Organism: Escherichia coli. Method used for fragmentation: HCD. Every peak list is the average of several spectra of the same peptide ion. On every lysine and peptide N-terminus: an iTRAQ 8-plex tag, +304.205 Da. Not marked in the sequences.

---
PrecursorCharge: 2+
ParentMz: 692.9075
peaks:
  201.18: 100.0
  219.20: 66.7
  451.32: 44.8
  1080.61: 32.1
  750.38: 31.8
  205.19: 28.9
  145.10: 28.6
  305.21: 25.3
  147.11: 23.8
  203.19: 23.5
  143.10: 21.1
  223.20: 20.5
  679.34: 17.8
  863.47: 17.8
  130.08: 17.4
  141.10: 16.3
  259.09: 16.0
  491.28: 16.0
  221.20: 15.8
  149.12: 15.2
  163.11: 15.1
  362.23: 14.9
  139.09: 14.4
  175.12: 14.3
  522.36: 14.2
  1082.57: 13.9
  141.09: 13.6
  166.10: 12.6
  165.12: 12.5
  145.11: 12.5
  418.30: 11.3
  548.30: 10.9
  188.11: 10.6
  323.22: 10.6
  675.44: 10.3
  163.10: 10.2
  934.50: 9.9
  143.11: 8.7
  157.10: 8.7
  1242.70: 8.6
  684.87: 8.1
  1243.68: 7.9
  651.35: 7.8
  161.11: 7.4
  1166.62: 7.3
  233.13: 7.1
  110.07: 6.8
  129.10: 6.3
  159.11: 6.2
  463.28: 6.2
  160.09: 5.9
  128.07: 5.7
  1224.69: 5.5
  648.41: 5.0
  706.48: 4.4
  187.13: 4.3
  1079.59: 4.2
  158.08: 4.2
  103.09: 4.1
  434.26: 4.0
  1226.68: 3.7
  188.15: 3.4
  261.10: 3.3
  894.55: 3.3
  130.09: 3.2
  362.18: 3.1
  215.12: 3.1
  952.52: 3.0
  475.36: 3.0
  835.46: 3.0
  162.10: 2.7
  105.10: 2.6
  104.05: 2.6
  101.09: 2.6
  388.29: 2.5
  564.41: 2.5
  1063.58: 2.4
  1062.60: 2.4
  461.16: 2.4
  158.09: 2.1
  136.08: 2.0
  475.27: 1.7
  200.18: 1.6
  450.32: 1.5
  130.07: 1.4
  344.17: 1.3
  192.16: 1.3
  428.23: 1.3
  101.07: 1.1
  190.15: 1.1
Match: GEGMAIAK (firm)
Mods: only the fixed ones
Chemical formula: C46[13C]14H105N15[15N]2O17S
Calculated mass: 1383.8005 Da
Explained intensity: 23%
Protein: Ketol-acid reductoisomerase (NADP(+)) (ilvC, P05793)
Species: Escherichia coli
Order taken from the database: none
Peak labels: 451.32 [y1]; 750.38 [b5]; 305.21 [intact tag]; 679.34 [b4]; 863.47 [b6]; 491.28 [b2]; 362.23 [b1]; 522.36 [y2]; 548.30 [b3]; 934.50 [b7]; 651.35 [a4]; 463.28 [a2]; 706.48 [y4]; 894.55 [y6]; 835.46 [a6]; 104.05 [imm(M)]